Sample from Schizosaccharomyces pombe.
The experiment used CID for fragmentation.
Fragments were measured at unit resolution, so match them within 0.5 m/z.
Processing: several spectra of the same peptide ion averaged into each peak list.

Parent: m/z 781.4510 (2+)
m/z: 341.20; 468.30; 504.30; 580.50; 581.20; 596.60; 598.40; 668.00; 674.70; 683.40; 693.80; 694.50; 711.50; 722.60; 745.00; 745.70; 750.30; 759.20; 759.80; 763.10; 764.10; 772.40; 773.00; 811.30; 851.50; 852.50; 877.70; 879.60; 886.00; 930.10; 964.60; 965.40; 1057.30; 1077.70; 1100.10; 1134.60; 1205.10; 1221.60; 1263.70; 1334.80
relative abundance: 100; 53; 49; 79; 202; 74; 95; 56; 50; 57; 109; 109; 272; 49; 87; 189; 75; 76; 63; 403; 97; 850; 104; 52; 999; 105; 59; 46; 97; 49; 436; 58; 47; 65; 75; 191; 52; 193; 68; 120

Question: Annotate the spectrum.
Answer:
ion	m/z
y3 +PPK	341.20
y6 +AIA	596.60
y9 +PAS	851.50
y10 +L	964.60
y11 +L	1077.70
y12 +G	1134.60
y13 +E	1263.70
y14 +A	1334.80
y14^2+	668.00
b6	598.40
b7 +L	711.50
b9 +PA	879.60
b13	1221.60
b5-17	468.30
b6-18	580.50
b6-17	581.20
b7-17	694.50
prec-18^2+	772.40
y9 M+1	852.50
y10 M+1	965.40

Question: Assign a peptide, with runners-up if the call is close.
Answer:
1. QVAEGLLPASAIAPPK (99%)

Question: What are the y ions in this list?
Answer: y3, y6, y9, y10, y11, y12, y13 and y14.

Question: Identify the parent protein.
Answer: Lid2 complex component lid2 (lid2, Q9HDV4), residues 1272 to 1287.